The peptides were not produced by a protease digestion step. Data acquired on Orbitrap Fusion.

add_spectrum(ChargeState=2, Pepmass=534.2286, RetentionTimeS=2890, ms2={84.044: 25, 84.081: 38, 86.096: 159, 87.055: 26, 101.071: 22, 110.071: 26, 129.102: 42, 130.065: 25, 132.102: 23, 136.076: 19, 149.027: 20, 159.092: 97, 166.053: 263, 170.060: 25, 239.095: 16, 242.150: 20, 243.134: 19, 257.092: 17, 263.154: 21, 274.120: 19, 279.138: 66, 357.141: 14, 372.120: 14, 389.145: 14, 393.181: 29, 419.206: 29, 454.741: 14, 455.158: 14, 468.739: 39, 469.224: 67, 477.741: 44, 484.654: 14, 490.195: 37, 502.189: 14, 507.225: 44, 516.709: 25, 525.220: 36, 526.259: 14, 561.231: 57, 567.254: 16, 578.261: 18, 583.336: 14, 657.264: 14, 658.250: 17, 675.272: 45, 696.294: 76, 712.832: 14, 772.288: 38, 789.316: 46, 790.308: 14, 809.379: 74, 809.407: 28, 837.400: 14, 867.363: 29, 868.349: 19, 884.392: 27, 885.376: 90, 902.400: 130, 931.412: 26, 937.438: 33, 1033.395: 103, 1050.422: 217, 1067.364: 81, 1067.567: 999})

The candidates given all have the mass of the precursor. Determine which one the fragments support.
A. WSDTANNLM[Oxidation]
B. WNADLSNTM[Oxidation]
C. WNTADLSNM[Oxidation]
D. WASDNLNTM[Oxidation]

Answer: A (WSDTANNLM[Oxidation]).

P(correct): 0.99
Identified fragments:
imm(L/I): 86.096
imm(N): 87.055
imm(W): 159.092
y1: 166.053
b2: 274.120
y2: 279.138
b3: 389.145
y3: 393.181
b4: 490.195
y4: 507.225
precursor-H2O(2+): 525.220
b5: 561.231
y5: 578.261
b6-H2O: 657.264
b6-NH3: 658.250
b6: 675.272
b7-NH3: 772.288
b7: 789.316
b8-H2O: 884.392
b8-NH3: 885.376
b8: 902.400